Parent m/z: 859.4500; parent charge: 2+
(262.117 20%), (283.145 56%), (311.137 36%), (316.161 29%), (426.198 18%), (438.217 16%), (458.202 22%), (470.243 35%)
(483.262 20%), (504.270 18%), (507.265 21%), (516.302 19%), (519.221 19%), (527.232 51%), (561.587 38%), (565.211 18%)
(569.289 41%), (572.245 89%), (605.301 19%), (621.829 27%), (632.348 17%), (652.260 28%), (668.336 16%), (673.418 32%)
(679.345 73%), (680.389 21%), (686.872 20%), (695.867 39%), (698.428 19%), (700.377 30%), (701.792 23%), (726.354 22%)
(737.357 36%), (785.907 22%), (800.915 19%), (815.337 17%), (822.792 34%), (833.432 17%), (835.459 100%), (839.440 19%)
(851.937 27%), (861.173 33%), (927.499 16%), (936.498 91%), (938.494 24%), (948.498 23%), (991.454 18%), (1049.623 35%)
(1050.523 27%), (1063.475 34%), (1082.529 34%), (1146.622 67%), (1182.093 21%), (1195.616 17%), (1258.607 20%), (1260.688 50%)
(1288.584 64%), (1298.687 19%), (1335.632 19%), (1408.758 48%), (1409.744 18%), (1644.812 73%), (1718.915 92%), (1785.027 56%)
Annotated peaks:
- y4, 516.302
- y7, 835.459
- y8, 936.498
- y10, 1146.622
- y11, 1260.688
- y13 2+, 785.907
- b2, 311.137
- b3, 458.202
- b4, 572.245
- y11-H2O 2+, 621.829
- y12-NH3 2+, 695.867
- a2, 283.145
- internal-VYLM, 507.265
Best match: FYFNPLTGVYLMPR (very strong)
Mods: none
Formula: C84H120N18O19S
Precursor mass error: +9.1 ppm
Intensity explained: 30%
Backbone bonds with an ion: 7 of 13
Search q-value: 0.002
From protein: TonB-linked outer membrane protein, SusC/RagA family (SAMN05444388_10228, A0A1M5IBV6)
Residues: 380-393
Organism: Flavobacterium johnsoniae
Neutral mass: 1716.885 Da

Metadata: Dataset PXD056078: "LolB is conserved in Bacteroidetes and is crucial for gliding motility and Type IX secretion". The sample was sourced from Flavobacterium johnsoniae. Protease for the digest: trypsin. Instrument of acquisition: timsTOF Pro.